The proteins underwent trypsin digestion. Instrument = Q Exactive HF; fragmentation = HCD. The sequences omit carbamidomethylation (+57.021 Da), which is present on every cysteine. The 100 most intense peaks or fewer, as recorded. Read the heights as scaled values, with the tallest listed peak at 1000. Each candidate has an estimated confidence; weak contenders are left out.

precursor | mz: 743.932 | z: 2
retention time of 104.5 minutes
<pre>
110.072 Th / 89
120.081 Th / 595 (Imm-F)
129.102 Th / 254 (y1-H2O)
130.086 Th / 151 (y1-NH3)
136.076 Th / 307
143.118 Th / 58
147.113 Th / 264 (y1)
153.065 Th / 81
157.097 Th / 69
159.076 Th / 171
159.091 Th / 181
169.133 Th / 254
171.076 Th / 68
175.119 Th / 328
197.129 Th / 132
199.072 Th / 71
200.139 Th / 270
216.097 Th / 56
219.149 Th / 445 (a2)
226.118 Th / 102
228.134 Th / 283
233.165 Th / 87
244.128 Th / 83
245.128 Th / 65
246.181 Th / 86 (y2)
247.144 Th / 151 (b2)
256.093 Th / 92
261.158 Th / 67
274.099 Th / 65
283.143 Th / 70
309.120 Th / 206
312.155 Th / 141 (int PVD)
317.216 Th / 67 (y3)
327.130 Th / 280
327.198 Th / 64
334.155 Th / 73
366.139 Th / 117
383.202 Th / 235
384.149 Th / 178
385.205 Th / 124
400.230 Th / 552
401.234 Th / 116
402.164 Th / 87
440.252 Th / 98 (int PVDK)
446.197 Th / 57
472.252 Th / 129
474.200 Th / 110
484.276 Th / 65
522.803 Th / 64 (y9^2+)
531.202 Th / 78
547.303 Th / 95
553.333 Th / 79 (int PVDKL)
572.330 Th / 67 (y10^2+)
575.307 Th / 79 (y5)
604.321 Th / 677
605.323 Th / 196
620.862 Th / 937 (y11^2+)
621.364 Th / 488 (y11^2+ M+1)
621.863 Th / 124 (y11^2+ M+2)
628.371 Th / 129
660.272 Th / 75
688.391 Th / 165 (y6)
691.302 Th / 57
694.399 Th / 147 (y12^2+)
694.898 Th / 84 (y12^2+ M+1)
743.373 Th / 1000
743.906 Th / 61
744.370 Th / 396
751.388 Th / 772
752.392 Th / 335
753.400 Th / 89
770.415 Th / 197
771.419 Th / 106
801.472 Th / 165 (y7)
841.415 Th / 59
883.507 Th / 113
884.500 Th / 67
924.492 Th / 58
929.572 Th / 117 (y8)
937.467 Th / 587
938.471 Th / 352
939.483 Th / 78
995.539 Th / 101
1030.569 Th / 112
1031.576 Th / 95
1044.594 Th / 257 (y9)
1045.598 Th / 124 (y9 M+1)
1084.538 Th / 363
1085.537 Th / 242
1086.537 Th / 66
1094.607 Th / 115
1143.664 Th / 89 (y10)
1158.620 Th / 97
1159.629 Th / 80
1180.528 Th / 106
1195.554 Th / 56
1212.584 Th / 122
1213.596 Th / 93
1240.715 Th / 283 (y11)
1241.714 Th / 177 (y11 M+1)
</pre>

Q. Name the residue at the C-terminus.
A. Residue: lysine (K).

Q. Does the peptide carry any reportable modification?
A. No, nothing to report.

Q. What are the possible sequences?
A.
* VFPVDKLLEEAVK (near certain)

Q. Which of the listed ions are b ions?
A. b2.